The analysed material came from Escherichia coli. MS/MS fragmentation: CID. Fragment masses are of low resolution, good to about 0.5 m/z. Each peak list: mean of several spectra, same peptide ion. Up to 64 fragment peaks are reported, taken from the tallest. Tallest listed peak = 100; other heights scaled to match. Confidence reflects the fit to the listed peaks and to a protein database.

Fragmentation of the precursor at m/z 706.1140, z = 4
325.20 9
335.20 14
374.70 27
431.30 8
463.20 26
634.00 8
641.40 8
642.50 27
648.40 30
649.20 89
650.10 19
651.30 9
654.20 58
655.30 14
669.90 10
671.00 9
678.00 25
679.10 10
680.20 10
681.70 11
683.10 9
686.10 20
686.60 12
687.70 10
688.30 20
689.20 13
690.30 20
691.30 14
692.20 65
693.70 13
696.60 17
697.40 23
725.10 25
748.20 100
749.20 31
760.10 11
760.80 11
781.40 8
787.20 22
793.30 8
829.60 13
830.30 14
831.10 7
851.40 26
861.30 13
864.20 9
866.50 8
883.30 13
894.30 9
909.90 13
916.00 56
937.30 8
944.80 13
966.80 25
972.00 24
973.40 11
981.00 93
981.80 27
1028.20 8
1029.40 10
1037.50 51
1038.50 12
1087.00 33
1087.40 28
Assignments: 335.20 y2, 463.20 y3, 649.20 y4, 325.20 y4++, 748.20 y5, 861.30 y6, 431.30 y6++, 981.00 b17++, 1037.50 b18++, 692.20 b18+++, 1087.00 b19++, 650.10 y4 isotope, 749.20 y5 isotope
What it could be:
  ETTIVWEKETGKPIYNAIVWQC[Carbamidomethyl]R: 0.99
Modified residues: carbamidomethylation on C22
Molecular formula: C128H197N33O37S
Calculated monoisotopic mass: 2820.4269 Da
Protein match: Glycerol kinase (glpK, P0A6F3)
Position in protein: 85-107
Order not shown by the fragments: E1-A17, C22-R23